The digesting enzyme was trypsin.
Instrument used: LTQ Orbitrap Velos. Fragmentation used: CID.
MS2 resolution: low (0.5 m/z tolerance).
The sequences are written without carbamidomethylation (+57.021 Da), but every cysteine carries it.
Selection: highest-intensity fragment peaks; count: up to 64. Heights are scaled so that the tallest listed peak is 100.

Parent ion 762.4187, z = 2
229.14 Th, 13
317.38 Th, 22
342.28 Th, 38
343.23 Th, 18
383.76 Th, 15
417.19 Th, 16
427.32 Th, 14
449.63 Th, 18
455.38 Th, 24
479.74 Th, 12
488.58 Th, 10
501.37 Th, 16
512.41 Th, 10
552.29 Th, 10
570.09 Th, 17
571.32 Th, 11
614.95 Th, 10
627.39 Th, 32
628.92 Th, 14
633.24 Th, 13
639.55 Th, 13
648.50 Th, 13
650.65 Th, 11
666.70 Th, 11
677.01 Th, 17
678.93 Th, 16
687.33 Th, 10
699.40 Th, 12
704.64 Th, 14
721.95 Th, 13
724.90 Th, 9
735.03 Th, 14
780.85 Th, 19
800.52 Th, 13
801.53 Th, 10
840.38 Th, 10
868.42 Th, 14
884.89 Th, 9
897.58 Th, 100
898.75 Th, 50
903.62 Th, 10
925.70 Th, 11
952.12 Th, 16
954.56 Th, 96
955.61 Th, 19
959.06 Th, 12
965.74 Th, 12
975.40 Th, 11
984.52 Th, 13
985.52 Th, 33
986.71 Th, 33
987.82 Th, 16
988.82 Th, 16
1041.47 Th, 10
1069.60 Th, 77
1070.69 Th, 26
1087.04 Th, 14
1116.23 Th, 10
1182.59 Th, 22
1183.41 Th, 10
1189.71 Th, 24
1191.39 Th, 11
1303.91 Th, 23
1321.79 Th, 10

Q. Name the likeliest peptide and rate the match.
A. VELLDGPPGSEIIGK, probability 0.99

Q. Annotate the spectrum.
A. 897.58 y9, 954.56 y10, 1069.60 y11, 898.75 y9 M+1, 342.28 b3, 627.39 b6, 1070.69 y11 M+1, 1189.71 b12-H2O, 455.38 b4, 1182.59 y12, 317.38 y3, 955.61 y10 M+1, 427.32 a4, 648.50 y13²⁺, 229.14 b2, 800.52 y8, 552.29 b5-H2O, 1183.41 y12 M+1

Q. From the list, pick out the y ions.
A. y3, y8, y9, y10, y11, y12 and y13.